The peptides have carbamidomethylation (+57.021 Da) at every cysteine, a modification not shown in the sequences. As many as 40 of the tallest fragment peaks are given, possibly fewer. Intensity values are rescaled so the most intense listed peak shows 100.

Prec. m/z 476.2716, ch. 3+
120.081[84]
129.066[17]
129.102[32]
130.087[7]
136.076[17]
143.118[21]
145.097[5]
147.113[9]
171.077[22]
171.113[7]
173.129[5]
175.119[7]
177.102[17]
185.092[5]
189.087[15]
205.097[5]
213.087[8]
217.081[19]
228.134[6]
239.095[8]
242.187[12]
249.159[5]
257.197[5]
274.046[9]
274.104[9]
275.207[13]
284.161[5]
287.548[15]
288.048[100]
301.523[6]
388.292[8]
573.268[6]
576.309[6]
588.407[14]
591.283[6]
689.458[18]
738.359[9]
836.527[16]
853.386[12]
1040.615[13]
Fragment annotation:
ion	m/z
y1 +K	147.113
y2 +K	275.207
y3 +L	388.292
y5 +SI	588.407
y6 +T	689.458
y7 +F	836.527
y9 +GF	1040.615
b2 +TD	217.081
b3 +G	274.104
b6 +LGF	591.283
y1-H2O	129.102
y1-NH3	130.087
y2-H2O	257.197
b6-H2O	573.268
a2	189.087
internal-GL-CO	143.118
internal-GL	171.113
internal-GF-CO	177.102
internal-GF	205.097
internal-GLG	228.134
internal-LK	242.187
imm. F	120.081
Rank 1: TDGLGFFTSILKK
Conf.: 0.99
Modifications: none; Calculated monoisotopic mass: 1425.7868 Da; Mass error: +4.3 ppm; Backbone bonds with an ion: 9 of 12; Measured neutral mass: 1425.793 Da; Residues whose order the peaks leave open: T1-D2, G5-F6, S9-I10

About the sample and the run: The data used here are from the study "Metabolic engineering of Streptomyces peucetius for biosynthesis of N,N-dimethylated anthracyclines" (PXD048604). Organism(s): Streptomyces peucetius subsp. caesius. Proteins were digested with trypsin. MS instrument: Q Exactive HF | fragmentation: HCD.